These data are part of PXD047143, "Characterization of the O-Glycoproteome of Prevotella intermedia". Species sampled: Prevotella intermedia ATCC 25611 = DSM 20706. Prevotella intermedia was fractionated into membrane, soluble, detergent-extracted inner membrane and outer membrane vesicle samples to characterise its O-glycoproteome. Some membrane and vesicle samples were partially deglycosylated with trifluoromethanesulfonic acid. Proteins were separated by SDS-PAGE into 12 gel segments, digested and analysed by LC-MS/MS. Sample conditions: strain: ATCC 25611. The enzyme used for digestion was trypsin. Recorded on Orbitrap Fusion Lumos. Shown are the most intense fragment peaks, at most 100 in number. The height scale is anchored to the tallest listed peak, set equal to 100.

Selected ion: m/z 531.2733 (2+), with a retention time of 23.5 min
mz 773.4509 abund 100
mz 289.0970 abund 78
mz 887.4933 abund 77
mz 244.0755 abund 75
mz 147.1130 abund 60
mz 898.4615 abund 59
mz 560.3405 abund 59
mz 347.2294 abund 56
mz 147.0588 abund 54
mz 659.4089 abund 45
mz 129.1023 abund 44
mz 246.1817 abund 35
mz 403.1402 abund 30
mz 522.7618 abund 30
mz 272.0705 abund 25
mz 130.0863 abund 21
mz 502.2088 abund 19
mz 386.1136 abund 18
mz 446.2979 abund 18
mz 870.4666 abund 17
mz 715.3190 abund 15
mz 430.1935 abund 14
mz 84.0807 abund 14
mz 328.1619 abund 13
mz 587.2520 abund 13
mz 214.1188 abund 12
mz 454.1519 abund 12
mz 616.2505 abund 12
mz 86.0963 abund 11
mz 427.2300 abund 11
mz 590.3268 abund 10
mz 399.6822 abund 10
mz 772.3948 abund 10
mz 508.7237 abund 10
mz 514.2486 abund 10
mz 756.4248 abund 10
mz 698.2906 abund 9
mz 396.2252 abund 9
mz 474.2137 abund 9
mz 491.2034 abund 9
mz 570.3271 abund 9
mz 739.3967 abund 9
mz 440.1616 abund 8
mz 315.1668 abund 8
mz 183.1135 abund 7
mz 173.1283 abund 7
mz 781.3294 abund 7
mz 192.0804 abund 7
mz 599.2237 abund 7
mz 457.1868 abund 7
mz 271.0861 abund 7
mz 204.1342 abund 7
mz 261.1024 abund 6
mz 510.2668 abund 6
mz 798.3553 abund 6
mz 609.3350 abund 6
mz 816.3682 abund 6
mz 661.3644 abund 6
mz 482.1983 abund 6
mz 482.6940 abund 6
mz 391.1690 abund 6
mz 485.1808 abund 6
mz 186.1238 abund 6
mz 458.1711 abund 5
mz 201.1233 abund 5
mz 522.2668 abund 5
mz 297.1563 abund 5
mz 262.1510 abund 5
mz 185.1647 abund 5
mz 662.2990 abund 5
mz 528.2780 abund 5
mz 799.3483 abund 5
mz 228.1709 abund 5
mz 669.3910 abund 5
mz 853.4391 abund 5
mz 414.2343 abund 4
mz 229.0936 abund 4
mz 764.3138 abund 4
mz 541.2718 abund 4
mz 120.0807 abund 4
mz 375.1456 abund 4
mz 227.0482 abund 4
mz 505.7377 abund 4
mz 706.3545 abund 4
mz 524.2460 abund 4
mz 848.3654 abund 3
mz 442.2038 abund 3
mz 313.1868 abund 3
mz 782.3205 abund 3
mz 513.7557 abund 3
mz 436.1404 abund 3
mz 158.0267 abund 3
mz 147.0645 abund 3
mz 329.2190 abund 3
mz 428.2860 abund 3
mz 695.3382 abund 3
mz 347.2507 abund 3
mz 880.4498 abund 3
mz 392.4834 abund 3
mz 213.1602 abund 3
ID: unidentified